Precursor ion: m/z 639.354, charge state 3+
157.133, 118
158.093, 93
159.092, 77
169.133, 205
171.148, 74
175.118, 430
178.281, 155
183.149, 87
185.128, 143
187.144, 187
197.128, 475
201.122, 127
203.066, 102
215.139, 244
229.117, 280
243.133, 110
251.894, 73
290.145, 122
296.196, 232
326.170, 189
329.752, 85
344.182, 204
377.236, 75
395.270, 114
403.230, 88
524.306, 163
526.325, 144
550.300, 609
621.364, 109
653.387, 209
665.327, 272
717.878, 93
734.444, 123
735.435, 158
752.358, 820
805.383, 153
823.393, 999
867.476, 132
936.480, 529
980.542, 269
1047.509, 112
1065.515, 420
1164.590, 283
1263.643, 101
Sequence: LTELPVVVELASDFLDR
Confidence in the match: 99%
PTMs: none
Molecular formula: C87H142N20O28
Monoisotopic mass: 1915.0302 Da
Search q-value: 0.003
Residues the ladder does not order: L1-T2, L4-V6
Assignments: 157.13: LA-CO internal, 158.09: y_1-NH3+, 175.12: y_1+, 185.13: LA internal, 187.14: a_2+, 197.13: b_2-H2O+, 201.12: VE-CO internal, 203.07: SD internal, 215.14: b_2+, 229.12: VE internal, 243.13: EL internal, 290.15: y_2+, 296.20: PVV internal, 326.17: b_3-H2O+, 344.18: b_3+, 403.23: y_3+, 524.31: PVVVE internal, 550.30: y_4+, 653.39: b_6+, 665.33: y_5+, 734.44: b_7-H2O+, 752.36: y_6+, 805.38: y_7-H2O+, 823.39: y_7+, 936.48: y_8+, 1047.51: y_9-H2O+, 1065.52: y_9+, 1164.59: y_10+

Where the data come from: Cleavage enzyme: trypsin. Instrument used: Orbitrap Fusion Lumos.